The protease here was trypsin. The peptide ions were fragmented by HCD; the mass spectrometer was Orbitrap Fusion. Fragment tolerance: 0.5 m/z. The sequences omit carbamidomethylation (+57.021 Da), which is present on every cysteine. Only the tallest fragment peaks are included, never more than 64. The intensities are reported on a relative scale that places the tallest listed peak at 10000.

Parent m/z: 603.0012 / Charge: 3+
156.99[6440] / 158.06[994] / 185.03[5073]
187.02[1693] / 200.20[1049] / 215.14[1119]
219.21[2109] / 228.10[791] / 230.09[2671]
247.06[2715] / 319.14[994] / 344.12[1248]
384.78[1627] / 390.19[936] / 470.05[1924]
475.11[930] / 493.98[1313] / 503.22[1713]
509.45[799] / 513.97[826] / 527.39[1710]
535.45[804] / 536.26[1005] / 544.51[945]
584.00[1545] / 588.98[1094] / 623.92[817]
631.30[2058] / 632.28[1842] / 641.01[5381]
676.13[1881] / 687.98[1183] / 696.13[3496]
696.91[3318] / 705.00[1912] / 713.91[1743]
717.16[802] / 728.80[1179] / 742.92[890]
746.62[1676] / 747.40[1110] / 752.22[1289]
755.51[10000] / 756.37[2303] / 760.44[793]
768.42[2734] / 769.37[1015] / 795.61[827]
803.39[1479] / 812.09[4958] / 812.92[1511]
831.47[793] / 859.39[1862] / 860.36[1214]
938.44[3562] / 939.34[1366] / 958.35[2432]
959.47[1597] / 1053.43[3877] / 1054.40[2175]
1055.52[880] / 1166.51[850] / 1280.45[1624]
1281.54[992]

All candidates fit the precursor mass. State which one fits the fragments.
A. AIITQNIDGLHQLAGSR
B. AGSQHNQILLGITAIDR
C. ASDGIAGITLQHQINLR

Best fit: A

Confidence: 0.99
Ions assigned: 156.99 a2 or y1-18, 185.03 b2, 319.14 y3, 384.78 y7^2, 390.19 y4, 503.22 y5, 527.39 y10^2 or b5, 584.00 y11^2, 588.98 b11^2, 631.30 y6, 641.01 y12^2, 705.00 y13^2, 755.51 y14^2, 768.42 y7, 769.37 y7 iso1, 812.09 y15^2, 938.44 y9, 939.34 y9 iso1, 1053.43 y10, 1054.40 y10 iso1, 1166.51 y11, 1280.45 y12, 1281.54 y12 iso1